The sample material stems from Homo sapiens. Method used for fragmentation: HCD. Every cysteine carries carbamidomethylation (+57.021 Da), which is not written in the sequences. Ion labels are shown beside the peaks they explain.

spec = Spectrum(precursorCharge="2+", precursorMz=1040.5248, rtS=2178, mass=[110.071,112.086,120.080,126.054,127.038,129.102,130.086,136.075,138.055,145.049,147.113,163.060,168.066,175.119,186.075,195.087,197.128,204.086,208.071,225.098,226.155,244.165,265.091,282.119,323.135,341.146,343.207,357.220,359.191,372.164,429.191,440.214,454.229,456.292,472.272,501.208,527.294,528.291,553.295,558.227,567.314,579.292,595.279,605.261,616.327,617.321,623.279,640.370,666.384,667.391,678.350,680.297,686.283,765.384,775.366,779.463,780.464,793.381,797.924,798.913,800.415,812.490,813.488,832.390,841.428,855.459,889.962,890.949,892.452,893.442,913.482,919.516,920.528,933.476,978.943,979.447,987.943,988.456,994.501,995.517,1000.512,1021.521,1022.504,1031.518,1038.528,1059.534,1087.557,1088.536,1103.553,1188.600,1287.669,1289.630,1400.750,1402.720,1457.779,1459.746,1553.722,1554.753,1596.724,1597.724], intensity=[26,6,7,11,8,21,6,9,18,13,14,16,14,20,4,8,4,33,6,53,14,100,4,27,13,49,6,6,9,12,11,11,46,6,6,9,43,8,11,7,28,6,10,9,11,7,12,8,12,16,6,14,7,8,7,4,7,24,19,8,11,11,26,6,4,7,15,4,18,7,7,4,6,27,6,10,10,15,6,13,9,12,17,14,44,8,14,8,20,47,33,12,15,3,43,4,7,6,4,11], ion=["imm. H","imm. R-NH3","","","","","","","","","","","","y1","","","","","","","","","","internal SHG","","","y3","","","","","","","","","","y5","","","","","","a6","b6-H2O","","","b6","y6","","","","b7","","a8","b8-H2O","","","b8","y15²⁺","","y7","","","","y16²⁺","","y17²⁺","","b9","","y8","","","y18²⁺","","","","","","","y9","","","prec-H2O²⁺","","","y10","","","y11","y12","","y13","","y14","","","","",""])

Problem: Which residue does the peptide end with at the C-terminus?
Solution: It is arginine (R).

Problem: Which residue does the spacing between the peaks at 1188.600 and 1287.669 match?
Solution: The difference is 99.069, which corresponds to valine (V), residue mass 99.068.

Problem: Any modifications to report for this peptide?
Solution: No, none.

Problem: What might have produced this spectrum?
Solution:
1) VDSPSHGLVTSSLCIPSPAR | almost certain, 99%

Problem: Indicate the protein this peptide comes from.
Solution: Death domain-associated protein 6 (DAXX, Q9UER7), residues 686 to 705.

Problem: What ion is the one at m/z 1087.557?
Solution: The peak at m/z 1087.557 is assigned to y10, which represents the last 10 residues (SSLCIPSPAR), charge 1+.

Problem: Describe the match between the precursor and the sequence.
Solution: The calculated m/z equals 1040.5282; accordingly, the error equals -3.3 ppm.